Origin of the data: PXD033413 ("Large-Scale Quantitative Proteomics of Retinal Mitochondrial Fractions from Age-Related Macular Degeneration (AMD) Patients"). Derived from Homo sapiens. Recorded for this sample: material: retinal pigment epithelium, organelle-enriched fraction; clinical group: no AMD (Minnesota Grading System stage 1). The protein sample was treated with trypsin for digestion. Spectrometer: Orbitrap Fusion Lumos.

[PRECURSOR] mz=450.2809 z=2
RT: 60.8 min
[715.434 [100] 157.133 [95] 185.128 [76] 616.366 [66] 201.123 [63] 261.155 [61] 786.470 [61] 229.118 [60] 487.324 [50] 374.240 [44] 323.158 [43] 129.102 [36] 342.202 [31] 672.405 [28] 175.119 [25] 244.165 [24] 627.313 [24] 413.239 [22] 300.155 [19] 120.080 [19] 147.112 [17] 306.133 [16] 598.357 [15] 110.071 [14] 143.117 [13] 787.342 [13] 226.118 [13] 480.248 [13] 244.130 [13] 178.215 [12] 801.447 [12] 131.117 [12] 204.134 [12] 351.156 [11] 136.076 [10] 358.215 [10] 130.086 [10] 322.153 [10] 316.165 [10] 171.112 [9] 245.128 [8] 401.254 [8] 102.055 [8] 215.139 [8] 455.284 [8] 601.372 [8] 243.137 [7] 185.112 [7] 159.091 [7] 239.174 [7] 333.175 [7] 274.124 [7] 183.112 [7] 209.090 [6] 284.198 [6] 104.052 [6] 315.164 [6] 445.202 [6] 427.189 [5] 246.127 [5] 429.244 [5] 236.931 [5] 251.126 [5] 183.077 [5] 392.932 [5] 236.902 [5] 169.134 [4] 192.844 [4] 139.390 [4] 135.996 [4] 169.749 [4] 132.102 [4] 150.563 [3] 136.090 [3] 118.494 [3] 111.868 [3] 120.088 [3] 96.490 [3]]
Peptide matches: {"LAVEILNK": "99%"}
Theoretical neutral mass: 898.5488 Da; Precursor error: -1.7 ppm; Backbone bonds with an ion: 7 of 7; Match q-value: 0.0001; Protein match: Interferon-induced, double-stranded RNA-activated protein kinase (EIF2AK2, P19525); Residues: 70-77; Residues the ladder does not order: none
Fragment assignments: y1 at 147.112, y2 at 261.155, y3 at 374.240, y4 at 487.324, y4^2 at 244.165, y5 at 616.366, y6 at 715.434, y7 at 786.470, b2 at 185.128, b3 at 284.198, b4 at 413.239, y1-18 at 129.102, y1-17 at 130.086, y2-17 at 244.130, y5-18 at 598.357, a2 at 157.133, int. AV-28 at 143.117, int. AV at 171.112, int. VE-28 at 201.123, int. VE at 229.118, int. AVE at 300.155, int. VEI at 342.202, int. VEIL at 455.284, Imm-E at 102.055